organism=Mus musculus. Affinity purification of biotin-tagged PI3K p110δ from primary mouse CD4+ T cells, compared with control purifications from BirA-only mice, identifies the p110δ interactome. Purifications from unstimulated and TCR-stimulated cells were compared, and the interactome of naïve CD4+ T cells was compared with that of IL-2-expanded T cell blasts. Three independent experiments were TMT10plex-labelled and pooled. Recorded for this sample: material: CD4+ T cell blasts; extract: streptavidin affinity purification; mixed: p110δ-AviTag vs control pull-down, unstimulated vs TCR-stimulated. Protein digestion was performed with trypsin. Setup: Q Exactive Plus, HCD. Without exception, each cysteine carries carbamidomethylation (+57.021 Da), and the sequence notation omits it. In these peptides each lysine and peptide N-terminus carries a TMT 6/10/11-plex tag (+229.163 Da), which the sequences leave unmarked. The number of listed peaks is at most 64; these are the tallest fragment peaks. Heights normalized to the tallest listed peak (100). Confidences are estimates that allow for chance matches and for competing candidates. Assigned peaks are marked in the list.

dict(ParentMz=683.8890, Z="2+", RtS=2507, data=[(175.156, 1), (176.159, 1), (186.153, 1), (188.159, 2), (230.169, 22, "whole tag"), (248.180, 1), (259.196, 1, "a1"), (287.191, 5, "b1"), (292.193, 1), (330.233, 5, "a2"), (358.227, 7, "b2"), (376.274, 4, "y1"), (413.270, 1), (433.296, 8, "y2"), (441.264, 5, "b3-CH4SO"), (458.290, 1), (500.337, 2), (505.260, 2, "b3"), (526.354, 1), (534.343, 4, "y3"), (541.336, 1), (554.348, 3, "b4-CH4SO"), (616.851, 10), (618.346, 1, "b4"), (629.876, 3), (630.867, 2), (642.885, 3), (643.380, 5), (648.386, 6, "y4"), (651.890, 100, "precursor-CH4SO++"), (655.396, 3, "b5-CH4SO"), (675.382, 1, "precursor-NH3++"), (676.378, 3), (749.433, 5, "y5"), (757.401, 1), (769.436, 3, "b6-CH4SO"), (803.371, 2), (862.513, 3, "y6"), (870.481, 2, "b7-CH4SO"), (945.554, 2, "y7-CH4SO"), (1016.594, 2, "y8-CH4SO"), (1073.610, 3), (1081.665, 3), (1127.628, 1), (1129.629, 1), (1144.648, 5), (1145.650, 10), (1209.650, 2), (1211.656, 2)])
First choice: GAM(+15.99)LTNTGK - 99%
Modifications: oxidation on M3
Elemental formula: C52[13C]8H105N13[15N]2O18S
Calculated monoisotopic mass: 1365.7692 Da
Error: -4.2 ppm
Source protein: E3 ubiquitin-protein ligase RBBP6 (Rbbp6, P97868)
Location: 210-218
Taxon: Mus musculus
Precursor neutral mass: 1365.763 Da